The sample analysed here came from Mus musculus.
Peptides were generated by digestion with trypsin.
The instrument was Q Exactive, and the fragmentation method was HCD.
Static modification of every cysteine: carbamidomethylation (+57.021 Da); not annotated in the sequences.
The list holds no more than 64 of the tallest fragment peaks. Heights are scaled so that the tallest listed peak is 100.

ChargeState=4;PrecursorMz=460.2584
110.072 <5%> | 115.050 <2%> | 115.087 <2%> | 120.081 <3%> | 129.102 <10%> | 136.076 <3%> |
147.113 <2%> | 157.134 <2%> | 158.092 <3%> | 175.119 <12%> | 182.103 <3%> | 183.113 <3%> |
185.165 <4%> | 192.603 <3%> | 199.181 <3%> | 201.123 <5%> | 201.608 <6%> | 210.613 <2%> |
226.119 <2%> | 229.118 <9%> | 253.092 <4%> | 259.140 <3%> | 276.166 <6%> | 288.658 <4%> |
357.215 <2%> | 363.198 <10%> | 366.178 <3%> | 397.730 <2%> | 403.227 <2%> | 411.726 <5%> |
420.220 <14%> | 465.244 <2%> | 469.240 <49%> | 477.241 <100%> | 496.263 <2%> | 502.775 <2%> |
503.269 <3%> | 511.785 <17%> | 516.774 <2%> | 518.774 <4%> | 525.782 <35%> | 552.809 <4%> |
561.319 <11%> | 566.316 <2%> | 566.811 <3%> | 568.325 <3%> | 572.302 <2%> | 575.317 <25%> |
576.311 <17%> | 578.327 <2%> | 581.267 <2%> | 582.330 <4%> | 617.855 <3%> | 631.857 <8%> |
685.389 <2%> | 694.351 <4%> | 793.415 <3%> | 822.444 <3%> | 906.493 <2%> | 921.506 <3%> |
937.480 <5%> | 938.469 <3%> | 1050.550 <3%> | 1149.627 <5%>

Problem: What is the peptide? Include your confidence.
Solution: {"LDKSQIHDIVLVGGSTR": "near certain, 99%"}

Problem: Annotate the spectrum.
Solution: [(175.119, "y1"), (276.166, "y2"), (363.198, "y3"), (182.103, "y3++"), (420.220, "y4"), (210.613, "y4++"), (477.241, "y5"), (576.311, "y6"), (288.658, "y6++"), (229.118, "b2"), (357.215, "b3"), (572.302, "b5"), (685.389, "b6"), (822.444, "b7"), (411.726, "b7++"), (937.480, "b8"), (469.240, "b8++"), (1050.550, "b9"), (525.782, "b9++"), (1149.627, "b10"), (575.317, "b10++"), (631.857, "b11++"), (158.092, "y1-NH3"), (259.140, "y2-NH3"), (201.608, "y4-H2O++"), (516.774, "b9-H2O++"), (566.316, "b10-H2O++"), (201.123, "a2"), (115.050, "GG internal"), (253.092, "HD internal"), (366.178, "IHD internal"), (465.244, "HDIV internal"), (110.072, "immonium H")]

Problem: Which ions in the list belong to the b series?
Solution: b2, b3, b5, b6, b7, b8, b9, b10 and b11.

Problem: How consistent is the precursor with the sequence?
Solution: -0.7 ppm, based on a calculated m/z of 460.2587.